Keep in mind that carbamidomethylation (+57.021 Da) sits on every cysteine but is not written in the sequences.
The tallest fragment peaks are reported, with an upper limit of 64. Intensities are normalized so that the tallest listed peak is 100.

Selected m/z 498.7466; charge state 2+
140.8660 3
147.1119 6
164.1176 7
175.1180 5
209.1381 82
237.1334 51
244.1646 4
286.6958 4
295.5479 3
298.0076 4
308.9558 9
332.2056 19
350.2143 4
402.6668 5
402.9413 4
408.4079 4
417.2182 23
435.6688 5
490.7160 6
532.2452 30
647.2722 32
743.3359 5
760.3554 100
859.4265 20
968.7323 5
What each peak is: y1 = 175.1180 | a2 = 209.1381 | b2 = 237.1334 | b3-H2O = 332.2056 | b3 = 350.2143 | y4 = 417.2182 | y5 = 532.2452 | y6 = 647.2722 | y7-NH3 = 743.3359 | y7 = 760.3554 | y8 = 859.4265
Ranked matches: {"HVLN[Deamidated]DNAGR": "99%"}
PTMs: deamidation on N4
Elemental formula: C40H65N15O15
Theoretical neutral mass: 995.4785 Da
Mass error: +0.2 ppm
Share of listed intensity explained: 84%
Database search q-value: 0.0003
Precursor neutral mass: 995.479 Da

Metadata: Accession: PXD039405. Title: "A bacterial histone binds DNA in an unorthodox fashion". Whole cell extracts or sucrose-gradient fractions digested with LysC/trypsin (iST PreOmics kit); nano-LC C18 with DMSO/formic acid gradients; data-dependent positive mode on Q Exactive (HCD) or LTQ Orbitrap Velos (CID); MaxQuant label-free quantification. Recorded for this sample: organism: Bdellovibrio bacteriovorus; material: cells; extract: whole cell extract; method: Q Exactive, HCD, 120 min gradient. Cleaved with trypsin. Tandem mass spectra were obtained by HCD.